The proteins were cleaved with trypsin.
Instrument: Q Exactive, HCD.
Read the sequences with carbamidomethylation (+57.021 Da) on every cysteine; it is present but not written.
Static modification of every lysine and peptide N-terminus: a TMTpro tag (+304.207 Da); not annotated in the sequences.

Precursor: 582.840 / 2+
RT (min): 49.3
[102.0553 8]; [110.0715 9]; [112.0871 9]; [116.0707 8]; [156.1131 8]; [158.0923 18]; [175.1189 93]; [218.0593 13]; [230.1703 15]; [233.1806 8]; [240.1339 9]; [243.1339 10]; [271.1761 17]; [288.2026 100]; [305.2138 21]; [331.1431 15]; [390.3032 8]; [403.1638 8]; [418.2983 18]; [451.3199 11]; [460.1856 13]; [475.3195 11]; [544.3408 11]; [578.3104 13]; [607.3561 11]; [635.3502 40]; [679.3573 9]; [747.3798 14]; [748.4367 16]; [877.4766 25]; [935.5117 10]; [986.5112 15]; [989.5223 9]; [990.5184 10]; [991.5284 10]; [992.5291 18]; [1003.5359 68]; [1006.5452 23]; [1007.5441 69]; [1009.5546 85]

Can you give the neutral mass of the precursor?
(m/z − 1.00728) × 2 = 1163.665 Da.

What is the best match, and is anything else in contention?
{"LGCLEIR": "very likely"}

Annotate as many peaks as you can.
m/z 175.1189: y1 +R
m/z 288.2026: y2 +I
m/z 747.3798: y6
m/z 418.2983: b1 +L
m/z 475.3195: b2 +G
m/z 635.3502: b3 +C
m/z 748.4367: b4 +L
m/z 877.4766: b5 +E
m/z 158.0923: y1-NH3
m/z 271.1761: y2-NH3
m/z 390.3032: a1
m/z 607.3561: a3
m/z 218.0593: int GC
m/z 243.1339: int LE
m/z 331.1431: int GCL
m/z 403.1638: int CLE
m/z 460.1856: int GCLE
m/z 102.0553: imm(E)
m/z 112.0871: imm(R-NH3)
m/z 305.2138: cleaved tag

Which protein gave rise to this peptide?
Focal adhesion kinase 1 (PTK2, Q05397), residues 171 to 177 (shared; other genes: 1).